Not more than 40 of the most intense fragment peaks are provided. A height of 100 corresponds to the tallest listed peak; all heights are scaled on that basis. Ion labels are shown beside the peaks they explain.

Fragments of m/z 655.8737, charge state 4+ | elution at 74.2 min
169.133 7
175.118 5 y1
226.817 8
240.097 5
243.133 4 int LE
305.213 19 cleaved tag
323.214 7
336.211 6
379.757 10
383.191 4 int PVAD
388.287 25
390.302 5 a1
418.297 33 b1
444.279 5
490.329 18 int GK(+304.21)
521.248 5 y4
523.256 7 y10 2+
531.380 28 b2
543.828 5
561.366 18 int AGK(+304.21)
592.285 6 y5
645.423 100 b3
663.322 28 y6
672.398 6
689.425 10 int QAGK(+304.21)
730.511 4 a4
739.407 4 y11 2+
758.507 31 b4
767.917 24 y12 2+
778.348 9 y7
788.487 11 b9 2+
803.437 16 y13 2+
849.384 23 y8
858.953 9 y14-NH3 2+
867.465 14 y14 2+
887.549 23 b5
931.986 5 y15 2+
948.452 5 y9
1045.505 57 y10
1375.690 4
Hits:
#1 (+304.21)-LLNLEQAGK(+304.21)PVADAASMQR | very strong
PTMs: a TMTpro tag on the N-terminus and a TMTpro tag on K9 | Formula: C101[13C]14H196N28[15N]4O34S | Mass error: -0.3 ppm | Share of listed intensity explained: 86% | Backbone bonds with an ion: 16 of 18 | Residues whose order the peaks leave open: S16-Q18

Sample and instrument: Cleaved with trypsin. MS instrument: Orbitrap Fusion Lumos.